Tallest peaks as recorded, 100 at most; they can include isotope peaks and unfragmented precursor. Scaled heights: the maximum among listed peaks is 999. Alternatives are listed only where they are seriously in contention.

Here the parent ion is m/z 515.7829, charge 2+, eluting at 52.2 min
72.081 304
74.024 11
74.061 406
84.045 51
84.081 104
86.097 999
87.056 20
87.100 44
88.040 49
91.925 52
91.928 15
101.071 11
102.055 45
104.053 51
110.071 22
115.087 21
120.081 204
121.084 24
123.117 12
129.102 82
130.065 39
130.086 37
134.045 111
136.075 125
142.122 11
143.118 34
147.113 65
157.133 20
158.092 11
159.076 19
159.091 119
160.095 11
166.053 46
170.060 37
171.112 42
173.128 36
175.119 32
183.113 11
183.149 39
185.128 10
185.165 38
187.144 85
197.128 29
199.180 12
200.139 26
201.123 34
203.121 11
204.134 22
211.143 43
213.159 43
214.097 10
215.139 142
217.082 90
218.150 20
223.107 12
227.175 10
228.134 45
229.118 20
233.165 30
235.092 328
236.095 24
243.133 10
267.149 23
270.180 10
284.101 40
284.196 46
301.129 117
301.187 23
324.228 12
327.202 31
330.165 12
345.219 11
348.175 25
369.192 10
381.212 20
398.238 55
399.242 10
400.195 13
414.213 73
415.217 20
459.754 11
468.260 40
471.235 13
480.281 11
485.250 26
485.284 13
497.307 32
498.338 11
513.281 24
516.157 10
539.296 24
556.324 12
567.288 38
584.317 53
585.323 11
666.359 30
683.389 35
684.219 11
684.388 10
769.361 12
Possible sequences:
1) WNLVAVITD (99%)
PTMs: none
Molecular formula: C48H75N11O14
Calculated monoisotopic mass: 1029.5495 Da
Mass error: +1.7 ppm
Bonds covered: 7 of 8
Measured neutral mass: 1029.551 Da
Specificity: one end was not made by the enzyme
Order taken from the database: W1-N2
What each peak is: imm. V at 72.081; imm. T at 74.061; imm. L/I at 86.097; imm. N at 87.056; imm. L/I iso1 at 87.100; imm. D at 88.040; y1 at 134.045; internal VA-CO at 143.118; imm. W at 159.091; imm. W iso1 at 160.095; internal VA at 171.112; internal LV-CO at 185.165; internal IT-CO at 187.144; internal IT-H2O at 197.128; internal NL-CO at 200.139; internal LV at 213.159; internal IT at 215.139; y2-H2O at 217.082; internal NL at 228.134; y2 at 235.092; y2 iso1 at 236.095; internal VAV at 270.180; b2-NH3 at 284.101; internal LVA at 284.196; b2 at 301.129; internal NLV at 327.202; y3-H2O at 330.165; y3 at 348.175; internal NLVA at 398.238; internal NLVA iso1 at 399.242; b3 at 414.213; b3 iso1 at 415.217; a4 at 485.284; b4 at 513.281; a5 at 556.324; b5-NH3 at 567.288; b5 at 584.317; b5 iso1 at 585.323; b6-NH3 at 666.359; b6 at 683.389; b6 iso1 at 684.388

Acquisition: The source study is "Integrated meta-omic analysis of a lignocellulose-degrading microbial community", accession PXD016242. Recorded for this sample: organism: SEM1b microbial consortium (Ruminiclostridium thermocellum, Coprothermobacter proteolyticus, Methanothermobacter thermautotrophicus and others); material: cells from culture; medium: spruce cellulose medium; time: 18 h. The peptides come from proteins digested with trypsin. The measurements used Q Exactive as the mass spectrometer and HCD for fragmentation.